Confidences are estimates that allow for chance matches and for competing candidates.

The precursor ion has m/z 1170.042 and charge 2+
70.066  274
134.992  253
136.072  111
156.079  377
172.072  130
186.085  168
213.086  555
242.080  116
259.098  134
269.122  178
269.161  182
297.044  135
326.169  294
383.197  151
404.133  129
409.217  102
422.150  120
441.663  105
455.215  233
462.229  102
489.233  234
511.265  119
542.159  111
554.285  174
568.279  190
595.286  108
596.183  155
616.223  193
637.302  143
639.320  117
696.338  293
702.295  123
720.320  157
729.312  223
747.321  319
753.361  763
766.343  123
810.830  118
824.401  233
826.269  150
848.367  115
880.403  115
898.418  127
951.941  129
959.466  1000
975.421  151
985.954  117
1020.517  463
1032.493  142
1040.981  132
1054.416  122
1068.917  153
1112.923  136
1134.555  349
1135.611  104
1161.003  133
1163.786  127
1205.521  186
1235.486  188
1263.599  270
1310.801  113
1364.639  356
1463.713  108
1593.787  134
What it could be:
  EEYPDIEVTENPVAGGAGQNLH | confident, 99%
PTMs: none; Elemental formula: C100H151N27O38; Explained intensity: 63%; Bonds covered: 17 of 21; Taxon: Haloferax mediterranei; Stretches of unproven order: P4-I6, P12-V13
Annotated peaks: 70.066 imm P, 136.072 imm Y, 156.079 y(1), 186.085 GQ internal, 213.086 PD internal, 269.161 y(2), 326.169 PDI internal, 383.197 y(3), 422.150 b(3), 489.233 YPDI internal, 511.265 y(4), 568.279 y(5), 616.223 b(5)-18, 639.320 y(6), 696.338 y(7), 729.312 b(6)-18, 747.321 b(6), 753.361 y(8), 824.401 y(9), 959.466 y(19)^2, 975.421 b(8), 1020.517 y(11), 1032.493 y(20)-17^2, 1040.981 y(20)^2, 1134.555 y(12), 1205.521 b(10), 1263.599 y(13), 1364.639 y(14), 1463.713 y(15)

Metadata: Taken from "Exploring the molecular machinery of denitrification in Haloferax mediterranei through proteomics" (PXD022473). Sample organism: Haloferax mediterranei ATCC 33500. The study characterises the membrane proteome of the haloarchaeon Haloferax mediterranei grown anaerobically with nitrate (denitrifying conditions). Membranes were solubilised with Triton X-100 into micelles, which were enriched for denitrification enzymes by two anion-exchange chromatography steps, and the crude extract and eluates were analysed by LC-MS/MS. Conditions of this sample: strain: R-4 (ATCC 33500); material: membrane fraction (detergent micelles); genotype: wild type; treatment: anaerobic with 50 mM nitrate (denitrifying); time: 6 days anaerobic incubation; medium: 20% salt water with 0.5% yeast extract; extract: Triton X-100 solubilised membrane proteins; method: reversed-phase peptide LC, positive ESI QTOF, Auto MS/MS. The protease used was trypsin. MS/MS fragmentation: CID.